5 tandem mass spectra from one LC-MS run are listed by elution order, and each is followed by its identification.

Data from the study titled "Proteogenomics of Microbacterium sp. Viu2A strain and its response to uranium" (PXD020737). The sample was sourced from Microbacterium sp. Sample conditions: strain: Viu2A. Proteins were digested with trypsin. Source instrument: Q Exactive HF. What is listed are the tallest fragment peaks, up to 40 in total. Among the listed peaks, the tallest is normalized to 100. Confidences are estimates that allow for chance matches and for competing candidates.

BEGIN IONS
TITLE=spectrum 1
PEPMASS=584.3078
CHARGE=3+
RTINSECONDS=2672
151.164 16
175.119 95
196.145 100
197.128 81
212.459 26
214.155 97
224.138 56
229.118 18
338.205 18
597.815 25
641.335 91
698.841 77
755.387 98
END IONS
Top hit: QLLDSGVHFGHQTRR
How sure: 90%
Not ruled out: n/a
Peaks accounted for: 175.119 -> y1 +R, 597.815 -> y10²⁺, 641.335 -> y11²⁺ +S, 698.841 -> y12²⁺ +D, 755.387 -> y13²⁺ +L, 224.138 -> b2-H2O, 338.205 -> b3-NH3, 214.155 -> a2, 229.118 -> internal-LD

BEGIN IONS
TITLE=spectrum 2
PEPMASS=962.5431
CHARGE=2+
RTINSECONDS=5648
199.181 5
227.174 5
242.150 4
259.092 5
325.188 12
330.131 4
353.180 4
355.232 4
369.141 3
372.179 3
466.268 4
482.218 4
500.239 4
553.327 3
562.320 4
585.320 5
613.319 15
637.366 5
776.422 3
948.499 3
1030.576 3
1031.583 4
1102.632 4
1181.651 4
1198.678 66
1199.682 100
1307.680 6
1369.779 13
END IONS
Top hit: LLEEAGLPAGVVNVVQTSK
How sure: 90%
Not ruled out: n/a
Peaks accounted for: 562.320 -> y5, 1198.678 -> y12, 227.174 -> b2 +LL, 613.319 -> b6, 1181.651 -> y12-NH3, 776.422 -> y16-NH3²⁺, 199.181 -> a2, 585.320 -> a6, 242.150 -> internal-AGL, 325.188 -> internal-PAGV, 330.131 -> internal-EEA, 372.179 -> internal-LEE

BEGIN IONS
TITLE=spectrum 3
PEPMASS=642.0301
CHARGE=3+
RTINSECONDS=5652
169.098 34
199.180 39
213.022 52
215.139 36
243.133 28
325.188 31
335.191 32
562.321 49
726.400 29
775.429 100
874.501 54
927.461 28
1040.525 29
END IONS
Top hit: LLEEAGLPAGVVNVVQTSK
How sure: 90%
Not ruled out: n/a
Peaks accounted for: 335.191 -> y3 +TSK, 562.321 -> y5 +VQ, 775.429 -> y7 +NV, 874.501 -> y8 +V, 726.400 -> b7, 199.180 -> a2, 169.098 -> internal-PA, 215.139 -> internal-LE-CO, 243.133 -> internal-LE, 325.188 -> internal-PAGV

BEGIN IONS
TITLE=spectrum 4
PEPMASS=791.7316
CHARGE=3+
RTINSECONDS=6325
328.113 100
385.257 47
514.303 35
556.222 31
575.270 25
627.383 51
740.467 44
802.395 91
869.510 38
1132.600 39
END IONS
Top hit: SHHNVGGLPDDLDFELIEPLR
How sure: 90%
Not ruled out: n/a
Peaks accounted for: 385.257 -> y3 +PLR, 514.303 -> y4 +E, 627.383 -> y5 +I, 740.467 -> y6 +L, 869.510 -> y7 +E, 575.270 -> b5, 802.395 -> b8 +GGL, 328.113 -> internal-PDD, 556.222 -> internal-PDDLD

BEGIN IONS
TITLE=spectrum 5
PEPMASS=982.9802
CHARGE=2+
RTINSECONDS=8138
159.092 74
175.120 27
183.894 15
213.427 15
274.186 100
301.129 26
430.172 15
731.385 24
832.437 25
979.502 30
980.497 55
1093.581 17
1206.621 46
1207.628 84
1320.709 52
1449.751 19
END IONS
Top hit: SEWNELNLFTGWVDVR
How sure: 90%
Not ruled out: n/a
Peaks accounted for: 175.120 -> y1 +R, 274.186 -> y2 +V, 731.385 -> y6, 832.437 -> y7 +T, 979.502 -> y8 +F, 1206.621 -> y10 +NL, 301.129 -> internal-WN, 430.172 -> internal-EWN, 159.092 -> imm(W)